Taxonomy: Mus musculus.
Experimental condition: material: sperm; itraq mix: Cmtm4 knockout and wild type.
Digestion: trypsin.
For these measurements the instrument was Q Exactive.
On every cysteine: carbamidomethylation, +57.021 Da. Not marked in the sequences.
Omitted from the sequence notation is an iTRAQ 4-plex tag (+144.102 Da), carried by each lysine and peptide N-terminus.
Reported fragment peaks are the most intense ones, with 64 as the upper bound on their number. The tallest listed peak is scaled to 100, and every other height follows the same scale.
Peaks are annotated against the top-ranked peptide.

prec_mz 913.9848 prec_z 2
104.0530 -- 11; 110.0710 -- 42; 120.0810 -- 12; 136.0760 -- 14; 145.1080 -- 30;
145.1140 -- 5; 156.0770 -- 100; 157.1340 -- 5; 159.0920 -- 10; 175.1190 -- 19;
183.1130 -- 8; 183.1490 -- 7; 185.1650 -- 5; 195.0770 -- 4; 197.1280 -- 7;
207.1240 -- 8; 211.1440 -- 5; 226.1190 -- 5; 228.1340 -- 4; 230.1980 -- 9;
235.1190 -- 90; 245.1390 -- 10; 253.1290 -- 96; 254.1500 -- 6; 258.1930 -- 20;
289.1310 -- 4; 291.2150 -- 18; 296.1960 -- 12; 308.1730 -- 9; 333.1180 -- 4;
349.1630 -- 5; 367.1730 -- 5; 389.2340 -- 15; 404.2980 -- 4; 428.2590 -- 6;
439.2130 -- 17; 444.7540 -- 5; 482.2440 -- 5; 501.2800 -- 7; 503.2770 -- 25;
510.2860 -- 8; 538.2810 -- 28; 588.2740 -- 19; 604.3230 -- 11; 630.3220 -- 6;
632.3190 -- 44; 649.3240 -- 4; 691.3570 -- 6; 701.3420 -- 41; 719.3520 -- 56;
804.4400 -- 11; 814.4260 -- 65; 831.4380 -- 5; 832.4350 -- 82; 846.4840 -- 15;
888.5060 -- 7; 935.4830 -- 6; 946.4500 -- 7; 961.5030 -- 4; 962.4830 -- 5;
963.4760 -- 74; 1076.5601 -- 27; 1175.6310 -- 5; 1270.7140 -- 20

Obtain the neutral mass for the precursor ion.
Result 1825.955 Da; calc: (m/z − 1.00728) × 2.

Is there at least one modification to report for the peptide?
No.

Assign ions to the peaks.
156.08 = y1 +H; 253.13 = y2 +P; 367.17 = y3 +N; 258.19 = b1 +L; 389.23 = b2 +M; 503.28 = b3 +N; 632.32 = b4 +E; 719.35 = b5 +S; 832.44 = b6 +L; 963.48 = b7 +M; 1076.56 = b8 +L; 1175.63 = b9 +V; 235.12 = y2-18; 349.16 = y3-18; 846.48 = y8-18; 701.34 = b5-18; 814.43 = b6-18; 946.45 = b7-17; 230.20 = a1; 604.32 = a4; 691.36 = a5; 804.44 = a6; 935.48 = a7; 228.13 = internal-LN; 104.05 = immonium M; 110.07 = immonium H; 145.11 = tag ion

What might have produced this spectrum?
LMNESLMLVTALNPH (high, 99%)

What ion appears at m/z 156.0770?
The m/z 156.0770 peak is y1, meaning the last residue (H), charge 1+.